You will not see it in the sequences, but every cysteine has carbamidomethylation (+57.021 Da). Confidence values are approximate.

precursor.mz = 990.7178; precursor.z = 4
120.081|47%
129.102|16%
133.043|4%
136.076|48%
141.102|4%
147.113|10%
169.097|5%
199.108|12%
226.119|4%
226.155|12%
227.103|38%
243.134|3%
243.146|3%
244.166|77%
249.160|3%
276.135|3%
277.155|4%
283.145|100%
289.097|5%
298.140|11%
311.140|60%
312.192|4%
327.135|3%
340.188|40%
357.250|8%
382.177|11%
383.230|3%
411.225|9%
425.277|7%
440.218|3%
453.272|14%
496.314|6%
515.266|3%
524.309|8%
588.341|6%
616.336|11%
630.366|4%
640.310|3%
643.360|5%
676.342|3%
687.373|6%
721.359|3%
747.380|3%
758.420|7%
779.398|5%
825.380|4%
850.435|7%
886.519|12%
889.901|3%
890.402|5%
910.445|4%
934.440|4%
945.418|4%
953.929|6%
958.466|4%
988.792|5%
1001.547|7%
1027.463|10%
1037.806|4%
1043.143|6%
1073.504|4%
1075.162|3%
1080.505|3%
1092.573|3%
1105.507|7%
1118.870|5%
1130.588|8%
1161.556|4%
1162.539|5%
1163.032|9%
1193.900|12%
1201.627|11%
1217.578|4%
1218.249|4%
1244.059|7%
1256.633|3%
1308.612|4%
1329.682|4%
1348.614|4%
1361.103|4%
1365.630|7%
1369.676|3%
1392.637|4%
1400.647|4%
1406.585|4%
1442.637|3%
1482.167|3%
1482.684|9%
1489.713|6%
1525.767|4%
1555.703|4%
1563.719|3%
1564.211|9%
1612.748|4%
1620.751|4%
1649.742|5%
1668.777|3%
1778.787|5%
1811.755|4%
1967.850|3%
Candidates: {"FYAPELLYYANKYNGVFQECCQAEDKGACLLPK": "confident, 99%"}
Molecular formula: C179H263N43O53S3 | Precursor error: +1.3 ppm | Intensity explained: 77% | Neutral mass: 3958.842 Da | Order not shown by the fragments: F1-Y2, P4-L6, A10-K12, G15-V16, G27-A28, C29-L30
Ion assignments: 147.113 y1, 244.166 y2, 357.250 y3, 630.366 y5, 758.420 y7, 886.519 y8, 1001.547 y9, 1130.588 y10, 1201.627 y11, 1329.682 y12, 1489.713 y13, 1649.742 y14, 825.380 y14++, 1778.787 y15, 889.901 y15++, 953.929 y16++, 1027.463 y17++, 1105.507 y19++, 1162.539 y20++, 1244.059 y21++, 1400.647 y24++, 1563.719 y26++, 1080.505 y27+++, 311.140 b2, 382.177 b3, 721.359 b6, 129.102 y1-H2O, 226.155 y2-H2O, 945.418 y16-NH3++, 283.145 a2, 141.102 internal AP-CO, 169.097 internal AP, 199.108 internal PE-CO, 227.103 internal PE, 243.134 internal EL, 243.146 internal NK, 249.160 internal LY-CO, 276.135 internal FQ, 277.155 internal LY, 289.097 internal CQ, 298.140 internal APE, 327.135 internal YY, 340.188 internal PEL, 411.225 internal APEL, 440.218 internal LYY, 453.272 internal PELL, 616.336 internal PELLY, 779.398 internal PELLYY, 120.081 F immonium, 133.043 C(cam) immonium, 136.076 Y immonium, 890.402 y15++ isotope, 1163.032 y20++ isotope, 1564.211 y26++ isotope

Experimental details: Sample species: Borreliella burgdorferi. Conditions of this sample: run type: fraction series; strain: B31-5A4; extract: total proteome, high pH reversed-phase fractionation; fraction: fraction 11.